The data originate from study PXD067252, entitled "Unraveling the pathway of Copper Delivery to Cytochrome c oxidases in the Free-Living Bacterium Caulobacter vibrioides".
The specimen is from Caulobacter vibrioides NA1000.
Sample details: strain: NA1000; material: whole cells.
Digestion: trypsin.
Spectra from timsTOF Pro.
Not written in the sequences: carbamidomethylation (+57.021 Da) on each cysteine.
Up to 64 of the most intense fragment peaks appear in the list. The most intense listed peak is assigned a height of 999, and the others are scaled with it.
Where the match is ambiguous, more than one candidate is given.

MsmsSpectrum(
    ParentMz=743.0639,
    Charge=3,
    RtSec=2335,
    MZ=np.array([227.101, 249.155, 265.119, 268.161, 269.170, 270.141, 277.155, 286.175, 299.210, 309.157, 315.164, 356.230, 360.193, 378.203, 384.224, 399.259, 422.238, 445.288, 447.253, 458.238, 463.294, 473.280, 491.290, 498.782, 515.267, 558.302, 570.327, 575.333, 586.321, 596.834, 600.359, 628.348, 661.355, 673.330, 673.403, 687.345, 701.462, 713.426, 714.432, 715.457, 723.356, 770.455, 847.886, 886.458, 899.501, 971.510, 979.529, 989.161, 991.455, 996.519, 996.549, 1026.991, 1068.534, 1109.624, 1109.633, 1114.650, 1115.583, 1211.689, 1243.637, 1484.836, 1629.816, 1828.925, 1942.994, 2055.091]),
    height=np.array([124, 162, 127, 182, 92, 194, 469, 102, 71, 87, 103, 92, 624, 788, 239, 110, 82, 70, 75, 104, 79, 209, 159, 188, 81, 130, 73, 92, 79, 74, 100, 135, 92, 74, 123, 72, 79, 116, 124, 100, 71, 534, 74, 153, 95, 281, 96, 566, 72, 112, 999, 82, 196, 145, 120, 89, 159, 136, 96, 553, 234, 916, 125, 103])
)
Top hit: ATIIGAAALMAQSGEEPAELRK
Confidence: 90%
Lower-ranked matches: n/a
Modified residues: none
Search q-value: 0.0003
Source protein: Pyrroline-5-carboxylate reductase (proC, A0A0H3C3Y5)
Protein positions: 197-218
Neutral mass: 2226.170 Da
Order not shown by the fragments: A1-T2, A8-L9, M10-A11, S13-G14, P17-K22
Fragment assignments: 1828.925 = y18, 971.510 = y8, 1629.816 = y15, 268.161 = b3-18, 1115.583 = y10, 886.458 = y17(2+), 713.426 = y6, 399.259 = b4, 2055.091 = y20, 286.175 = b3, 1243.637 = y11, 723.356 = y13(2+)
Apparently also in the isolation window: LYTLPEPVTLNAR/2 at m/z 743.92, with 277.155 = b2, 378.203 = b3, 473.280 = y4, 673.403 = y6, 770.455 = y7, 996.549 = y9, 1109.633 = y10